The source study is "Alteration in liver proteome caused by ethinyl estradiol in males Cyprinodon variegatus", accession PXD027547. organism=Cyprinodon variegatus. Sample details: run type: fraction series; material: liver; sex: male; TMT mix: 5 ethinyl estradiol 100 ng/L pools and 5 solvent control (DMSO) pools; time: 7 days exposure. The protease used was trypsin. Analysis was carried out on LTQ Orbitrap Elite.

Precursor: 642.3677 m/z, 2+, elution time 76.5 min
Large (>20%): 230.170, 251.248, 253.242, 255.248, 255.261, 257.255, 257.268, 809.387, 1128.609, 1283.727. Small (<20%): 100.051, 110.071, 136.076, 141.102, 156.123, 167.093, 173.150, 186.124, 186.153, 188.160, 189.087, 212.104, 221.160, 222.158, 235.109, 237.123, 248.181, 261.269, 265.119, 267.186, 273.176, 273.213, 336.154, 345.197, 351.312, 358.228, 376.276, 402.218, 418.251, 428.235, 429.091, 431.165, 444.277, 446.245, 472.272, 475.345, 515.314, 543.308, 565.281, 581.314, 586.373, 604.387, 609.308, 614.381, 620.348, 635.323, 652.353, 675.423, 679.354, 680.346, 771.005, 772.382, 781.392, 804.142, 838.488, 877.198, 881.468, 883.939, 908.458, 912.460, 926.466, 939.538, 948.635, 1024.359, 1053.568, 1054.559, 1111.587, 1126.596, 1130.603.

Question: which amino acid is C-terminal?
Residue: lysine (K).

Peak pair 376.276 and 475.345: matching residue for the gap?
Gap 99.069: valine (V), residue mass 99.068.

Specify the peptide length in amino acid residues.
The peptide has 7 residues.

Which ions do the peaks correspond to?
y1 +K[TMT6plex] 376.28
y2 +V 475.35
y3 +E 604.39
y4 +A 675.42
y5 +Y 838.49
y6 +T 939.54
b1 +[TMT6plex]-D 345.20
b2 +T 446.25
b3 +Y 609.31
b4 +A 680.35
b5 +E 809.39
b6 +V 908.46
y3-H2O 586.37
b2-H2O 428.24
a2 418.25
a3 581.31
a4 652.35
a5 781.39
parent 1283.73
int(TYA) 336.15
immonium Y 136.08
cleaved tag 230.17

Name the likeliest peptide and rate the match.
[TMT6plex]-DTYAEVK[TMT6plex]
Estimated confidence: confident